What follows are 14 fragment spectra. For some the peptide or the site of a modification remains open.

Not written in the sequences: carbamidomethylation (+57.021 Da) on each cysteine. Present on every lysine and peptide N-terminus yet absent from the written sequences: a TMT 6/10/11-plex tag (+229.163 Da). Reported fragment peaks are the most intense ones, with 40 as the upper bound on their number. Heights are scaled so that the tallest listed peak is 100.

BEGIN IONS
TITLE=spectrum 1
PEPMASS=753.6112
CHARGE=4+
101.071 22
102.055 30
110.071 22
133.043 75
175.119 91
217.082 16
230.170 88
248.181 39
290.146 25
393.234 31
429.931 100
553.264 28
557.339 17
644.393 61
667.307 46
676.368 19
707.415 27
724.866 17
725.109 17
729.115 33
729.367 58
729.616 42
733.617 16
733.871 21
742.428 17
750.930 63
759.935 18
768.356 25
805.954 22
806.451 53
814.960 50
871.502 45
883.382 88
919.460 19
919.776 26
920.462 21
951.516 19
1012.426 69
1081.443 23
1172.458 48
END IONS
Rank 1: YCNTDECLQSGS(+79.97)PGKKEDR
Confidence: probable
Precursor error: +0.8 ppm
Bonds covered: 10 of 18
Residues the ladder does not order: L8-S12, P13-E17
Peak annotations:
101.071 → imm Q
102.055 → imm E
133.043 → imm C(cam)
175.119 → y1
217.082 → int(TD)
230.170 → tag ion
290.146 → y2
393.234 → b1
429.931 → y7³⁺
553.264 → b2
644.393 → y7²⁺
667.307 → b3
707.415 → y9-H3PO4²⁺
729.115 → prec-H3PO4⁴⁺
729.367 → prec-H3PO4⁴⁺ iso1
729.616 → prec-H3PO4⁴⁺ iso2
750.930 → y10-H3PO4²⁺
768.356 → b4
814.960 → y11-H3PO4²⁺
871.502 → y12-H3PO4²⁺
883.382 → b5
951.516 → y13-H3PO4²⁺
1012.426 → b6
1172.458 → b7

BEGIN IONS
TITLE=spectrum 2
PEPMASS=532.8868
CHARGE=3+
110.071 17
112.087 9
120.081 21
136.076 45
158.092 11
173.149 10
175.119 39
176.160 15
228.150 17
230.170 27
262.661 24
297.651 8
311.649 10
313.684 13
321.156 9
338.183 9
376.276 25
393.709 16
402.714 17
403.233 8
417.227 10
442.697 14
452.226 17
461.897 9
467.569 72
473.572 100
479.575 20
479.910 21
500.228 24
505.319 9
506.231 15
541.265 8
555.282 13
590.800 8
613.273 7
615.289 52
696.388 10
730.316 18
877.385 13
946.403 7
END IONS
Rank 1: S(+79.97)RS(+79.97)FDYNYR
Confidence: confident
Precursor error: +0.7 ppm
Bonds covered: 6 of 8
Residues the ladder does not order: S1-S3
Peak annotations:
112.087 → imm R-NH3
120.081 → imm F
136.076 → imm Y
158.092 → y1-NH3
175.119 → y1
228.150 → b2-H3PO4²⁺
230.170 → tag ion
311.649 → b3-H3PO4²⁺
321.156 → y2-NH3
338.183 → y2
442.697 → b5-H3PO4²⁺
452.226 → y3
500.228 → prec-H3PO4³⁺
615.289 → y4
730.316 → y5
877.385 → y6
946.403 → y7-H3PO4

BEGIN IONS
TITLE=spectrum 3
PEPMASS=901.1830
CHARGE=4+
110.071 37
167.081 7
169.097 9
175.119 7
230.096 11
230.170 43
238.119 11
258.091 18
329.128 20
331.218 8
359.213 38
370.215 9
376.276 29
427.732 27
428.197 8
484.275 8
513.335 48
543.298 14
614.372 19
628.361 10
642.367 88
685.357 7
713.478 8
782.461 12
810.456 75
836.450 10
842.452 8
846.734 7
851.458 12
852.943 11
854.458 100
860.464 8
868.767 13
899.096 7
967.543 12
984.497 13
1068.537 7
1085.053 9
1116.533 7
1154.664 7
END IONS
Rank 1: EPSVPAPCAVSAAFERS(+79.97)PS(+79.97)PAHLPEDHK
Confidence: likely
Competing matches: EPSVPAPCAVS(+79.97)AAFERSPS(+79.97)PAHLPEDHK (unlikely); EPSVPAPCAVS(+79.97)AAFERS(+79.97)PSPAHLPEDHK (unlikely)
Peak annotations for the first candidate:
110.071 → imm H
169.097 → int(PA)
230.096 → int(PC-CO)
230.170 → tag ion
258.091 → int(PC)
329.128 → int(APC)
331.218 → a1
359.213 → b1
376.276 → y1
427.732 → y5²⁺
428.197 → int(PCAV)
484.275 → y6²⁺
513.335 → y2
543.298 → b3
614.372 → a4
628.361 → y3
642.367 → b4
782.461 → a6
810.456 → b6
836.450 → y5-H2O
854.458 → y5
967.543 → y6
984.497 → b17-H3PO4²⁺

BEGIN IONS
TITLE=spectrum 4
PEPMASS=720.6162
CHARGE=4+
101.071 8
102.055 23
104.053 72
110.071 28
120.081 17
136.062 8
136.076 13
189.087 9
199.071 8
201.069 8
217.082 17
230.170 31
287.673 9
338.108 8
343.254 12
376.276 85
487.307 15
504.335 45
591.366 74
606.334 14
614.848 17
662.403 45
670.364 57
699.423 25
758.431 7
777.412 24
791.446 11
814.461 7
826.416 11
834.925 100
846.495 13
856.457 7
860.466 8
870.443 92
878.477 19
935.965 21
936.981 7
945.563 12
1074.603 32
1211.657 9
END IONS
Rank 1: ILQDFVEHQVDDAMMSEASQK
Confidence: confident
Precursor error: +3.8 ppm
Bonds covered: 17 of 20
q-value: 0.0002
Residues the ladder does not order: L2-D4, V10-D11
Peak annotations:
101.071 → imm Q
102.055 → imm E
104.053 → imm M
110.071 → imm H
120.081 → imm F
189.087 → int(SE-CO)
199.071 → int(SE-H2O)
217.082 → int(SE)
230.170 → tag ion
287.673 → y3-NH3²⁺
343.254 → b1
376.276 → y1
487.307 → y2-NH3
504.335 → y2
591.366 → y3
606.334 → b8²⁺
662.403 → y4
670.364 → b9²⁺
699.423 → b4
777.412 → b11²⁺
791.446 → y5
826.416 → b12-NH3²⁺
834.925 → b12²⁺
846.495 → b5
860.466 → y6-H2O
870.443 → b13²⁺
878.477 → y6
935.965 → b14²⁺
945.563 → b6
1074.603 → b7
1211.657 → b8

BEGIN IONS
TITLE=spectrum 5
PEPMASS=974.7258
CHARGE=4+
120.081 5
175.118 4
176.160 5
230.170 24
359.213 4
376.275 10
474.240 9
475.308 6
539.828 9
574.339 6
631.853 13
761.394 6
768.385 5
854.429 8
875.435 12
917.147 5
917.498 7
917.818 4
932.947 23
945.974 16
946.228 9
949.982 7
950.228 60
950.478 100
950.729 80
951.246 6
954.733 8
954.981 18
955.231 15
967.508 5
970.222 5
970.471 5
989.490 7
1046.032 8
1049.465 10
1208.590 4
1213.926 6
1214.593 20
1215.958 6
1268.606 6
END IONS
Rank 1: EDLESMDKEVDDILGEGSDDS(+79.97)ESEKK
Confidence: probable
Precursor error: +2.9 ppm
Bonds covered: 12 of 25
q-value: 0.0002
Residues the ladder does not order: L3-D7, K8-E9, V10-D11, G15-D19, D20-S21, S23-K25
Peak annotations:
230.170 → tag ion
359.213 → b1
376.275 → y1
474.240 → b2
475.308 → y4²⁺
539.828 → y5²⁺
574.339 → y6-H3PO4²⁺
631.853 → y7-H3PO4²⁺
761.394 → y10-H3PO4²⁺
768.385 → b9²⁺
854.429 → y12-H3PO4²⁺
875.435 → b11²⁺
932.947 → b12²⁺
950.228 → prec-H3PO4⁴⁺
950.478 → prec-H3PO4⁴⁺ iso1
950.729 → prec-H3PO4⁴⁺ iso2
967.508 → y14-H3PO4²⁺
970.222 → prec-H2O⁴⁺
970.471 → prec-NH3⁴⁺
989.490 → b13²⁺
1046.032 → b14²⁺
1049.465 → b7
1268.606 → b19²⁺

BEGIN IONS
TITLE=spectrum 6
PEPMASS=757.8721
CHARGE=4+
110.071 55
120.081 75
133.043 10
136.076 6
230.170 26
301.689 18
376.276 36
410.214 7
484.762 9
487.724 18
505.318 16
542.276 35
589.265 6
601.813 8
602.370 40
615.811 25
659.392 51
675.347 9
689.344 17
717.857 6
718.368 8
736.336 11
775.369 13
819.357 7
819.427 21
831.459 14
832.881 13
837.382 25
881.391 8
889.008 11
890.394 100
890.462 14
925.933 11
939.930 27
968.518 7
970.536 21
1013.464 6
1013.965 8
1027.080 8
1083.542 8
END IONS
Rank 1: QVTCLHDFFGDDDVFIACGPEK
Confidence: confident
Precursor error: +2.7 ppm
Bonds covered: 18 of 21
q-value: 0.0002
Residues the ladder does not order: Q1-C4
Peak annotations:
110.071 → imm H
120.081 → imm F
133.043 → imm C(cam)
230.170 → tag ion
301.689 → y3²⁺
376.276 → y1
410.214 → y5²⁺
484.762 → b6²⁺
505.318 → y2
542.276 → b7²⁺
602.370 → y3
615.811 → b8²⁺
659.392 → y4
689.344 → b9²⁺
717.857 → b10²⁺
718.368 → b4
775.369 → b11²⁺
819.427 → y5
831.459 → b5
832.881 → b12²⁺
881.391 → b13-H2O²⁺
890.394 → b13²⁺
890.462 → y6
939.930 → b14²⁺
968.518 → b6
1013.464 → b15²⁺
1013.965 → b15²⁺ iso1
1083.542 → b7

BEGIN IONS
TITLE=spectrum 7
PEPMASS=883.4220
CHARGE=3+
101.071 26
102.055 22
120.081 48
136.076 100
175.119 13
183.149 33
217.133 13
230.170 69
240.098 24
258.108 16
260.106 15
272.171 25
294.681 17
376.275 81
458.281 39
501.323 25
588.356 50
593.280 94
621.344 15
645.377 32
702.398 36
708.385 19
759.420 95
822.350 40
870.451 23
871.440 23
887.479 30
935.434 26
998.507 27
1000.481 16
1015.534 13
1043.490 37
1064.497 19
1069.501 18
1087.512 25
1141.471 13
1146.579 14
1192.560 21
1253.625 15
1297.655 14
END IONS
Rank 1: VYESYESPLPIPFSQDQS(+79.97)PR
Confidence: likely
Competing matches: VYESYESPLPIPFS(+79.97)QDQSPR (unlikely)
Peak annotations for the first candidate:
101.071 → imm Q
102.055 → imm E
120.081 → imm F
136.076 → imm Y
175.119 → y1
230.170 → tag ion
272.171 → y2
621.344 → b3
871.440 → b5
1000.481 → b6
1043.490 → y9-H3PO4
1069.501 → b7-H2O
1087.512 → b7
1141.471 → y9
1253.625 → y11-H3PO4
1297.655 → b9

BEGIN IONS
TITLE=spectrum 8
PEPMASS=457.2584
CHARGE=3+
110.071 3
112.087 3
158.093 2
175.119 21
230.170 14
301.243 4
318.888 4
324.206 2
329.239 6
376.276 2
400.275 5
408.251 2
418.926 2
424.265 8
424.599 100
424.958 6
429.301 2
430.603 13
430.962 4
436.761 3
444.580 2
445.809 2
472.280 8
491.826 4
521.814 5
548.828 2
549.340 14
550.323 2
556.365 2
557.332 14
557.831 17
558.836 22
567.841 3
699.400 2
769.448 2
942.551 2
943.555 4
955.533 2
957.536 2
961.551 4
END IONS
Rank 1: VAGVS(+79.97)KDR
Confidence: confident
Precursor error: +0.1 ppm
Bonds covered: 5 of 7
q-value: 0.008
Residues the ladder does not order: G3-V4, K6-D7
Peak annotations:
112.087 → imm R-NH3
158.093 → y1-NH3
175.119 → y1
230.170 → tag ion
301.243 → a1
324.206 → y3²⁺
329.239 → b1
400.275 → b2
408.251 → y5-H3PO4²⁺
424.599 → prec-H3PO4³⁺
429.301 → a3
436.761 → y6-H3PO4²⁺
472.280 → y7-H3PO4²⁺
491.826 → b6-H3PO4²⁺
549.340 → b7-H3PO4²⁺
556.365 → b4
943.555 → y7-H3PO4

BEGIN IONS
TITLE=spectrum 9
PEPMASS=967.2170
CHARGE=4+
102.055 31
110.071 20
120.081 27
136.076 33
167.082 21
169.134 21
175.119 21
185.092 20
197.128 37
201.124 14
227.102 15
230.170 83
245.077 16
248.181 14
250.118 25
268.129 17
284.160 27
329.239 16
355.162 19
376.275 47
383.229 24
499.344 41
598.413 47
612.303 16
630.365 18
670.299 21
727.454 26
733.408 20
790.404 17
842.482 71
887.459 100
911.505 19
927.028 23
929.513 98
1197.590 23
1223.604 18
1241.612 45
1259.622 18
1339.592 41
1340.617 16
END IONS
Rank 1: VGLVEDSPSTAGDGDDSPVVSLTVPSTS(+79.97)PPSSSGLSR
Confidence: likely
Competing matches: VGLVEDSPSTAGDGDDSPVVSLTVPS(+79.97)TSPPSSSGLSR (unlikely); VGLVEDSPSTAGDGDDSPVVSLTVPST(+79.97)SPPSSSGLSR (unlikely)
Peak annotations for the first candidate:
102.055 → imm E
167.082 → int(SP-H2O)
169.134 → int(PV-CO)
175.119 → y1
185.092 → int(SP)
197.128 → int(PV)
201.124 → int(SL)
230.170 → tag ion
245.077 → int(ED)
284.160 → int(SPV)
329.239 → b1
383.229 → int(SPVV)
499.344 → b3
598.413 → b4
670.299 → y13²⁺
727.454 → b5
790.404 → y8
842.482 → b6
887.459 → y9
911.505 → b7-H2O
929.513 → b7
1241.612 → y13-H3PO4
1339.592 → y13

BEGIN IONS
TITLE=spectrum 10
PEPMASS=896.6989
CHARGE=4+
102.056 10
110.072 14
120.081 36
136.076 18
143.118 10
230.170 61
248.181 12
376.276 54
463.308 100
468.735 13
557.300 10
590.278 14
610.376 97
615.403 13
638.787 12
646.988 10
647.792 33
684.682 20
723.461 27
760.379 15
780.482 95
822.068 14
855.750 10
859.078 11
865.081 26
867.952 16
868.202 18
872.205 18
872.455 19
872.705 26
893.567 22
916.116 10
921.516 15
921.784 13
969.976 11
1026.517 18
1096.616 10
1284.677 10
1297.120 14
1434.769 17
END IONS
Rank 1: EREYESSS(+79.97)DGTEKLPEGEEIGLFSK
Confidence: unlikely
Competing matches: EREYESS(+79.97)SDGTEKLPEGEEIGLFSK (unlikely); EREYES(+79.97)SSDGTEKLPEGEEIGLFSK (unlikely)
Peak annotations for the first candidate:
102.056 → imm E
120.081 → imm F
136.076 → imm Y
230.170 → tag ion
376.276 → y1
463.308 → y2
468.735 → b5²⁺
590.278 → b8-H3PO4²⁺
610.376 → y3
647.792 → b9-H3PO4²⁺
723.461 → y4
780.482 → y5
872.205 → prec-H3PO4⁴⁺
872.455 → prec-H3PO4⁴⁺ iso1
872.705 → prec-H3PO4⁴⁺ iso2
893.567 → y6
969.976 → b13-H3PO4²⁺
1026.517 → b14-H3PO4²⁺
1096.616 → y16²⁺
1297.120 → b19-H3PO4²⁺
1434.769 → y11

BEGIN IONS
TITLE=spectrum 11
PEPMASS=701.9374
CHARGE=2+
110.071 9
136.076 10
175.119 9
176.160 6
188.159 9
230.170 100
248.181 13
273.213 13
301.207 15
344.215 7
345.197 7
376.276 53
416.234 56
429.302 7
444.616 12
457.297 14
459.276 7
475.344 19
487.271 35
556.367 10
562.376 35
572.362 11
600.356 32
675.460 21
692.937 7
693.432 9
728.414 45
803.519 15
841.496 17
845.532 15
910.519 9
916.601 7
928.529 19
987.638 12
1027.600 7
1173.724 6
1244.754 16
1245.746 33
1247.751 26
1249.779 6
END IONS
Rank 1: ADALQLSVK
Confidence: confident
Precursor error: +0.4 ppm
Bonds covered: 8 of 8
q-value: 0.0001
Residues the ladder does not order: none
Peak annotations:
230.170 → tag ion
273.213 → a1
301.207 → b1
376.276 → y1
416.234 → b2
459.276 → a3
475.344 → y2
487.271 → b3
562.376 → y3
572.362 → a4
600.356 → b4
675.460 → y4
692.937 → prec-H2O²⁺
693.432 → prec-H2O²⁺ iso1
728.414 → b5
803.519 → y5
841.496 → b6
910.519 → b7-H2O
916.601 → y6
928.529 → b7
987.638 → y7
1027.600 → b8

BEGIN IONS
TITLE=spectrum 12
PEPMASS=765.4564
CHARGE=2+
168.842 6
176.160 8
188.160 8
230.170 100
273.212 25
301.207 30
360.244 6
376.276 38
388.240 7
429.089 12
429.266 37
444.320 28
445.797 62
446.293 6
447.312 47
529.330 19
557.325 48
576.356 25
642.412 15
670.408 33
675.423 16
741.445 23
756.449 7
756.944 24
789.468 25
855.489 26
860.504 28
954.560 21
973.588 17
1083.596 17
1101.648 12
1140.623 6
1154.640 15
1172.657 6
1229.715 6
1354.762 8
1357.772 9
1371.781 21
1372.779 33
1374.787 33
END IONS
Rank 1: AQQLANVEAK
Confidence: confident
Precursor error: +0.2 ppm
Bonds covered: 9 of 9
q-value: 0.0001
Residues the ladder does not order: none
Peak annotations:
230.170 → tag ion
273.212 → a1
301.207 → b1
376.276 → y1
429.266 → b2
447.312 → y2
529.330 → a3
557.325 → b3
576.356 → y3
642.412 → a4
670.408 → b4
675.423 → y4
741.445 → b5
756.449 → prec-H2O²⁺
756.944 → prec-NH3²⁺
789.468 → y5
855.489 → b6
860.504 → y6
954.560 → b7
973.588 → y7
1083.596 → b8
1101.648 → y8
1154.640 → b9
1229.715 → y9

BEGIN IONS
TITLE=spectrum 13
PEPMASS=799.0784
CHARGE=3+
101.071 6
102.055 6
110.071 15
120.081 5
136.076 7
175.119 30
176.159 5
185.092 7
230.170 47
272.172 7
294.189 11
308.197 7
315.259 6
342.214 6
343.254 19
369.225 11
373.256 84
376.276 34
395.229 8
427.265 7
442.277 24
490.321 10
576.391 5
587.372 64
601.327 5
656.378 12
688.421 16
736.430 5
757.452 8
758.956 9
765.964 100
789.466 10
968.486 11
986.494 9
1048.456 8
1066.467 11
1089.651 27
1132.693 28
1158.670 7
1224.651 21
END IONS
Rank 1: LPS(+79.97)DSSTSPPLSQTTPNK
Confidence: unlikely
Competing matches: LPSDS(+79.97)STSPPLSQTTPNK (unlikely); LPSDSS(+79.97)TSPPLSQTTPNK (unlikely); LPSDSSTS(+79.97)PPLSQTTPNK (unlikely)
Peak annotations for the first candidate:
101.071 → imm Q
230.170 → tag ion
294.189 → y3²⁺
308.197 → int(PPL)
315.259 → a1
343.254 → b1
376.276 → y1
395.229 → int(SPPL)
490.321 → y2
587.372 → y3
656.378 → y10²⁺
688.421 → y4
789.466 → y5
986.494 → b8-H3PO4
1066.467 → b8-H2O

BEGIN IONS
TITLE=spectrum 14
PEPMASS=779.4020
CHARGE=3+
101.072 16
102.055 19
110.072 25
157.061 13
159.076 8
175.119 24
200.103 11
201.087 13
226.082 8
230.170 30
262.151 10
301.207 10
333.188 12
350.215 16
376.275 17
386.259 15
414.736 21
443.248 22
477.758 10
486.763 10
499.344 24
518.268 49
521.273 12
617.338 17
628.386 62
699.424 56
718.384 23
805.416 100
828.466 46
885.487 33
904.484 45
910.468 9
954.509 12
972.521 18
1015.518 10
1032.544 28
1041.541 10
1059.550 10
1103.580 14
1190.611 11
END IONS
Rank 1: GVLEAEGSSSSAQVSTVGQASR
Confidence: confident
Precursor error: +1.0 ppm
Bonds covered: 19 of 21
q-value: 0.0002
Residues the ladder does not order: G1-V2, G18-Q19
Peak annotations:
101.072 → imm Q
102.055 → imm E
159.076 → int(SA)
175.119 → y1
200.103 → int(AQ)
201.087 → int(EA)
230.170 → tag ion
262.151 → y2
333.188 → y3
386.259 → b2
499.344 → b3
518.268 → y5
617.338 → y6
628.386 → b4
699.424 → b5
718.384 → y7
805.416 → y8
828.466 → b6
885.487 → b7
904.484 → y9
954.509 → b8-H2O
972.521 → b8
1015.518 → y10-NH3
1032.544 → y10
1041.541 → b9-H2O
1059.550 → b9
1103.580 → y11
1190.611 → y12

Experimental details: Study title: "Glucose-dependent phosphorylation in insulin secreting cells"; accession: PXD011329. The sample analysed here came from Rattus norvegicus. Enzyme: trypsin. The instrument used was LTQ Orbitrap Elite.